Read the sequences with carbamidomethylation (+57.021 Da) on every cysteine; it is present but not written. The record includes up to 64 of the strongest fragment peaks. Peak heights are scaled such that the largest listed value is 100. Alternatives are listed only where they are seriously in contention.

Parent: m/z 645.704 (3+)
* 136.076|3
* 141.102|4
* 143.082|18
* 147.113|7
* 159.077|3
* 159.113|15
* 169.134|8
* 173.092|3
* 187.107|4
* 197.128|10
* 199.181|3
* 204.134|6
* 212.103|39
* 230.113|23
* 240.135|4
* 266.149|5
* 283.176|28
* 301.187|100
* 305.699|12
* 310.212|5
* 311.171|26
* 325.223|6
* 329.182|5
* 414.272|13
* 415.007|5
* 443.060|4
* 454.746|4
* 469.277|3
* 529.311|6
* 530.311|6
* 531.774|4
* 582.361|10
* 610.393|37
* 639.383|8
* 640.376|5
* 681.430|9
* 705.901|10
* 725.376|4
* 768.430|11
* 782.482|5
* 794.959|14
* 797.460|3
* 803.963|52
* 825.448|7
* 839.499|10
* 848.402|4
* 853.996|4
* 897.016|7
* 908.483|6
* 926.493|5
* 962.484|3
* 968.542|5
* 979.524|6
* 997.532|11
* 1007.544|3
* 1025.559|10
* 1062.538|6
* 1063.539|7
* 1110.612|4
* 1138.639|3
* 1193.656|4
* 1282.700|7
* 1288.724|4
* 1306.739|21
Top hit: AASVPVKGSLGQ(+0.98)GTAPVLPGK, confident
Modified residues: deamidation on Q12; Chemical formula: C86H147N23O27; Matched intensity: 73%; Cleavages seen: 16 of 20; Protein: Treacle protein (TCOF1, Q13428); Protein positions: 726-746; Taxon: Homo sapiens; Precursor neutral mass: 1934.090 Da; Order not fixed by the main ion series: P5-V6, G8-S9, P16-V17
Assignments:
b2: 143.08
y1: 147.11
int(AS): 159.08
int(VP-CO): 169.13
int(TA): 173.09
y2-NH3: 187.11
int(VP): 197.13
y2: 204.13
b3-H2O: 212.10
b3: 230.11
y3-H2O: 283.18
y3: 301.19
y6++: 305.70
int(PVL): 310.21
b4-H2O: 311.17
int(PVK): 325.22
b4: 329.18
y4: 414.27
int(PVKGS): 469.28
int(PVKGSL): 582.36
y6: 610.39
y7: 681.43
y15++: 705.90
y8: 782.48
y17-H2O++: 794.96
b9: 797.46
y17++: 803.96
y9: 839.50
y19++: 897.02
y10: 968.54
y11-H2O: 1007.54
y11: 1025.56
y12: 1138.64
y14: 1282.70

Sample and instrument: The specimen is from Homo sapiens. Conditions of this sample: strain: HEK293T; material: cells. Protease: trypsin. The technique used to fragment the peptides was HCD.